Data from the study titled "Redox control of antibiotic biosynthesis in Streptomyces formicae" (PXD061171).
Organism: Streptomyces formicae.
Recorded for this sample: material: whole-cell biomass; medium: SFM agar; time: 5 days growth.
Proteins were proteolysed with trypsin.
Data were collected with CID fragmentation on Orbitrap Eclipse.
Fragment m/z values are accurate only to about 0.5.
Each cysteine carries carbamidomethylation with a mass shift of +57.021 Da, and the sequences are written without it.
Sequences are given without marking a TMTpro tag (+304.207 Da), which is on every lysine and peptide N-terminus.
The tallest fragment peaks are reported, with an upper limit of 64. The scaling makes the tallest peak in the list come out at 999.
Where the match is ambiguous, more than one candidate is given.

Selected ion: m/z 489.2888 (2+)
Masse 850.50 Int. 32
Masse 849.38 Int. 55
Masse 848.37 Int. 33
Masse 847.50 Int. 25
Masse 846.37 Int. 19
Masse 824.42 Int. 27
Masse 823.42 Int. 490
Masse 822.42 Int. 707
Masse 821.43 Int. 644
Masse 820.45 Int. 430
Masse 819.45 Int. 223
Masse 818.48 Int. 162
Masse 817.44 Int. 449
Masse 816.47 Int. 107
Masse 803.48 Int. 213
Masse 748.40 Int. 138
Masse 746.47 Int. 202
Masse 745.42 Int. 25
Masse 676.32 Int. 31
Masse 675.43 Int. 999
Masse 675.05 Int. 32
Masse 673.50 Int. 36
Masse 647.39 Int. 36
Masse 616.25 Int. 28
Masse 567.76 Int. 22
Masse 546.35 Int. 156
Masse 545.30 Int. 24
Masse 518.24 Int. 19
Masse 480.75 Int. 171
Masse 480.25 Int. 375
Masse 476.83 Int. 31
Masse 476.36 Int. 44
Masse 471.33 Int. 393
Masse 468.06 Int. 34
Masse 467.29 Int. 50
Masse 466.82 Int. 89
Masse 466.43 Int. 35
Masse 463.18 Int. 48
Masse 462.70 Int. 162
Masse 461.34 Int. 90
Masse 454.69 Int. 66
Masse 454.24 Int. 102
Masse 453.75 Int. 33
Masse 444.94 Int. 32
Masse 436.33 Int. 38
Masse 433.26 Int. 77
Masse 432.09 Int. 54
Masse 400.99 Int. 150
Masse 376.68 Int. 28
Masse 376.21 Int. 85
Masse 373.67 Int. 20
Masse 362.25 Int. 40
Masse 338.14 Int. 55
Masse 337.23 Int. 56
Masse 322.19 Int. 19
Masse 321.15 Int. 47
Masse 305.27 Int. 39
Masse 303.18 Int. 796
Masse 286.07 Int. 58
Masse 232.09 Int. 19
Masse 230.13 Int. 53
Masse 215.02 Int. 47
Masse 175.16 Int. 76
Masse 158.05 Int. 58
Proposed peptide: GAIEAGR
Probability correct: 0.99
Other possibilities: -
Formula: C35[13C]7H73N11[15N]2O13
Theoretical neutral mass: 976.5626 Da
Precursor mass error: +0.4 ppm
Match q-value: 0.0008
Source protein: allantoinase (KY5_6613, A0A291QIU8)
Residues: 377-383
Precursor neutral mass: 976.563 Da
Annotated peaks:
175.16: y1
232.09: y2
303.18: y3
545.30: y5
362.25: b1
433.26: b2
546.35: b3
675.43: b4
746.47: b5
803.48: b6
158.05: y1-NH3
286.07: y3-NH3
647.39: a4
480.25: precursor-H2O(2+)
676.32: b4 isotope